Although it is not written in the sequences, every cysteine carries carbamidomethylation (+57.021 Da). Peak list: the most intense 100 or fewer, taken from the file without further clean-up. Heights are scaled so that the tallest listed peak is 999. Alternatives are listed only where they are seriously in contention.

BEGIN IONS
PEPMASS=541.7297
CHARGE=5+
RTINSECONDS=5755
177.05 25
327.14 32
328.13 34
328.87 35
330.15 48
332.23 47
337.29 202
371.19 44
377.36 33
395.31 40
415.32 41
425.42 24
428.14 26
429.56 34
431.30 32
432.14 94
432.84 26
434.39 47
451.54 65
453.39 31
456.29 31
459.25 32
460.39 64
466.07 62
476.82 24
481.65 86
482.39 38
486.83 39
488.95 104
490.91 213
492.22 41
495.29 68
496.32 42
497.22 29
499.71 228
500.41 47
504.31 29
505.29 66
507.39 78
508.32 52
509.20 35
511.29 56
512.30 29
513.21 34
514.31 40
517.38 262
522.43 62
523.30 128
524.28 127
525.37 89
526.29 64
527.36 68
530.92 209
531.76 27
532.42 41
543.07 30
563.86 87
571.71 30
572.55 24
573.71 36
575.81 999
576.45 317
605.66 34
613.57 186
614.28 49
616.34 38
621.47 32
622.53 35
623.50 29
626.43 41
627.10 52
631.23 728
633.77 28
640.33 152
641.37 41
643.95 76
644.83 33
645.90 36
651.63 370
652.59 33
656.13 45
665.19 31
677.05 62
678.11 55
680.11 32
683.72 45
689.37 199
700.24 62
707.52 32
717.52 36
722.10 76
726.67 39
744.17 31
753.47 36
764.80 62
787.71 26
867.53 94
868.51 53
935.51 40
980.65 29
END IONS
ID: AITQLILNLVEGSPIKLIDGGKQKR
Reliability: 0.99
Chemical formula: C121H214N34O35
Calculated mass: 2703.6011 Da
Mass error: +4.1 ppm
Share of listed intensity explained: 36%
Bonds covered: 9 of 24
Neutral mass: 2703.612 Da
Order taken from the database: A1-L5, V10-E11, G12-D19, G21-K22, Q23-R25
Identified fragments: 431.30 is y3, 616.34 is y5, 337.29 is y6(2+), 499.71 is y14(3+), 575.81 is y16(3+), 613.57 is y17(3+), 651.63 is y18(3+), 689.37 is y19(3+), 527.36 is b5, 640.33 is b6, 753.47 is b7, 867.53 is b8, 980.65 is b9, 490.91 is b9(2+), 641.37 is b6 iso1, 868.51 is b8 iso1

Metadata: The peptides result from digestion with trypsin. Spectra were acquired by CID fragmentation; the instrument was LTQ Orbitrap Elite. The fragment scans are low resolution (about ±0.5 m/z).